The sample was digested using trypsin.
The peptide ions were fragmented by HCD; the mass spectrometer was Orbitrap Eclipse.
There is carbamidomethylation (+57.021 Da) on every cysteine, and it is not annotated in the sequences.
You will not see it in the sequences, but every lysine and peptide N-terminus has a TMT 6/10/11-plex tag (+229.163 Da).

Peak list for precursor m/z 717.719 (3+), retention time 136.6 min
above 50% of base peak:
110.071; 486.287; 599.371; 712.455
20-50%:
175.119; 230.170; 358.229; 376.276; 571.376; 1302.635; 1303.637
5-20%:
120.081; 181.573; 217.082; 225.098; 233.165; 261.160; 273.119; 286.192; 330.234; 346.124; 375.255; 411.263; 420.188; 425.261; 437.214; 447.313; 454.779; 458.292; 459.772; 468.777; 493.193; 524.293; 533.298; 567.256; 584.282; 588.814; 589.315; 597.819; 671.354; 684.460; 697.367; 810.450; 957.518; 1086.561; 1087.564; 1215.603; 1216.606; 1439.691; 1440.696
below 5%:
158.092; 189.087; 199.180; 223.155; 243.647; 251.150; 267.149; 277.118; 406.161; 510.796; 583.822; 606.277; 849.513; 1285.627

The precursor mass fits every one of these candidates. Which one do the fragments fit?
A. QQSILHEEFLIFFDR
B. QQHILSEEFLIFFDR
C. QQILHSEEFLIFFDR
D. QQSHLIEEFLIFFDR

Option C, QQILHSEEFLIFFDR. Compare the matched b and y ions: 14 for A, 17 for B, 20 for C and 14 for D.

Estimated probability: 99%
Peaks accounted for:
- y1, 175.119
- y3, 437.214
- y4, 584.282
- y5, 697.367
- y6, 810.450
- y7, 957.518
- y8, 1086.561
- y9, 1215.603
- y10, 1302.635
- y11, 1439.691
- b1, 358.229
- b2, 486.287
- b3, 599.371
- b4, 712.455
- b5, 849.513
- b5^2, 425.261
- b6^2, 468.777
- b7^2, 533.298
- b8^2, 597.819
- b9^2, 671.354
- y1-17, 158.092
- y2-17, 273.119
- y3-17, 420.188
- y4-17, 567.256
- b6-18^2, 459.772
- b7-18^2, 524.293
- b8-18^2, 588.814
- a1, 330.234
- a2, 458.292
- a3, 571.376
- a4, 684.460
- int. SE-28, 189.087
- int. SE, 217.082
- int. LH-28, 223.155
- int. HS, 225.098
- int. FL-28, 233.165
- int. LH, 251.150
- int. FL, 261.160
- int. EF, 277.118
- int. SEE, 346.124
- int. EEF, 406.161
- int. SEEF, 493.193
- immonium H, 110.071
- immonium F, 120.081
- whole tag, 230.170
- b8-18^2+i, 589.315
- y8+i, 1087.564
- y9+i, 1216.606
- y10+i, 1303.637
- y11+i, 1440.696